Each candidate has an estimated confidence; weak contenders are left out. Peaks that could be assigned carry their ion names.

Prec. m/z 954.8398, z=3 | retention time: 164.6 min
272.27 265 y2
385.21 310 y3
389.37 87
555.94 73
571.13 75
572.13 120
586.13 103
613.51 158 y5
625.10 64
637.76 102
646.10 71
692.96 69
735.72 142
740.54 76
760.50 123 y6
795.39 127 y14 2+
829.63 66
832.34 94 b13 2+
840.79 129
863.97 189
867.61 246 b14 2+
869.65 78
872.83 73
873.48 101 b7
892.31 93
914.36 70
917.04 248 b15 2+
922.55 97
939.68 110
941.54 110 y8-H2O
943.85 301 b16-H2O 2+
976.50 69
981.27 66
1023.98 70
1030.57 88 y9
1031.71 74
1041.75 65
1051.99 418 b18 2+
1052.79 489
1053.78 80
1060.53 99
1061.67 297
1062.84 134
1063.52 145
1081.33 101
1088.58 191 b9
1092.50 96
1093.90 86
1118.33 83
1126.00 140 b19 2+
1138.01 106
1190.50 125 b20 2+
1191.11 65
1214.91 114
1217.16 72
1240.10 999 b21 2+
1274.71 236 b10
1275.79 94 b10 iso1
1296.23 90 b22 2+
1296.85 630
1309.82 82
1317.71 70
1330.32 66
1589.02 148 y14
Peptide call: (+229.16)-AATIQ(+0.98)GTSQWPYQAVAQAFEVIPR
Reliability: 60%
Competing matches: (+229.16)-AATIQGTSQ(+0.98)WPYQAVAQAFEVIPR (25%)
Localization is not certain.
Protein: T-complex protein 1 subunit gamma (PAPYR_254, A0ABQ8UV95); Position in protein: 437-460

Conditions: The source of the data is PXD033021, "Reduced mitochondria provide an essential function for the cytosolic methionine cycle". Derived from Paratrimastix pyriformis. Sample conditions: material: cells; tmt channels: differential centrifugation subcellular fractions (LOPIT). Proteins were cut into peptides with trypsin. Fragment spectra were generated by CID and measured on Orbitrap Fusion. Fragment masses are of low resolution, good to about 0.5 m/z.